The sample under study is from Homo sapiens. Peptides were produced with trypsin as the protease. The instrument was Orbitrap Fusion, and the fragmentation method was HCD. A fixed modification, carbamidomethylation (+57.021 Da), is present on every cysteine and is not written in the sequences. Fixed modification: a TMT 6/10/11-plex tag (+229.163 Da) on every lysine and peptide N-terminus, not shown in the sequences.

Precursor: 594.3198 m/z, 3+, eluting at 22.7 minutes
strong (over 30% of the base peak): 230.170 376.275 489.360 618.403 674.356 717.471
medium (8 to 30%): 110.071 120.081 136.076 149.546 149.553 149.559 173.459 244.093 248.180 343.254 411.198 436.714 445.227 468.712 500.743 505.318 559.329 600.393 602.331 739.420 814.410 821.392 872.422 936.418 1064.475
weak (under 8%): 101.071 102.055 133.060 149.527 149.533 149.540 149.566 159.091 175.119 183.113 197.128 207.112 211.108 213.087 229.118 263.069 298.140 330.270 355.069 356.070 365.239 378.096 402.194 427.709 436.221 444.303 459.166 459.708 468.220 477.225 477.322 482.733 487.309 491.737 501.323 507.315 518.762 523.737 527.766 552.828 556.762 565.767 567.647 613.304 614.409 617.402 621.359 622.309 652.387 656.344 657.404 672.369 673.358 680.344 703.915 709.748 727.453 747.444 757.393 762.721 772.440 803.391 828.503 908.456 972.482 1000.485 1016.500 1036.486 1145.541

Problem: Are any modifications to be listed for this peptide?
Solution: Yes, list oxidation on M5.

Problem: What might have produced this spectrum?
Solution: ITDDM(ox)DQVELK
Conf.: secure, 99%

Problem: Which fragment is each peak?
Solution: 376.275 y1 +K | 489.360 y2 +L | 618.403 y3 +E | 717.471 y4 +V | 343.254 b1 +I | 444.303 b2 +T | 559.329 b3 +D | 674.356 b4 +D | 821.392 b5 +M(ox) | 936.418 b6 +D | 1064.475 b7 +Q | 600.393 y3-18 | 828.503 y5-17 | 656.344 b4-18 | 757.393 b5-64 | 872.422 b6-64 | 1000.485 b7-64 | 1145.541 b8-18 | 1036.486 a7 | 211.108 int(VE-18) | 229.118 int(VE) | 244.093 int(DQ) | 263.069 int(DM(ox)) | 378.096 int(DDM(ox)) | 101.071 imm. Q | 102.055 imm. E | 230.170 whole tag

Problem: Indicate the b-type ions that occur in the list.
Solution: b1, b2, b3, b4, b5, b6 and b7.

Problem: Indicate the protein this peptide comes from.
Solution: DnaJ homolog subfamily A member 4 (DNAJA4, Q8WW22), residues 355 to 365.

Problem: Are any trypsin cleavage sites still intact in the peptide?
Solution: The peptide contains none.

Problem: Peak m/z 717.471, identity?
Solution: m/z 717.471 is due to y4, that is, the last 4 residues (VELK), charge 1+.